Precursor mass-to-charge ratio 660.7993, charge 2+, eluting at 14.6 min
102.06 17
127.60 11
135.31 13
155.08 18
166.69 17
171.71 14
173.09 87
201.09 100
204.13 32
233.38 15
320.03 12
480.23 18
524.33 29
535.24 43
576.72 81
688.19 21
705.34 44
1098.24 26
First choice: AEAESQAVDTDGK (probable, 90%)
PTMs: none; Calculated monoisotopic mass: 1319.5841 Da; Cleavages seen: 4 of 12; Source protein: ATP synthase subunit beta (ACA1_367940, L8GXZ0); Protein's organism: Acanthamoeba castellanii; Measured neutral mass: 1319.584 Da
Fragment annotation: 102.06: imm E; 173.09: a2; 201.09: b2; 204.13: y2; 535.24: y5; 705.34: y7

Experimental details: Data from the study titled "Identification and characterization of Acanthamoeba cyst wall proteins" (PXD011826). This one is from Acanthamoeba castellanii str. Neff. Cysts bead-beaten, cyst walls purified on Percoll gradient and membrane filtration, reduced, alkylated, trypsin or chymotrypsin digestion; C18 nanoUPLC, 2-40% ACN gradient 40 or 90 min, Q Exactive or Q Exactive HF, data-dependent. Sample details: strain: Neff; material: purified mature cyst walls. The digest was prepared with trypsin.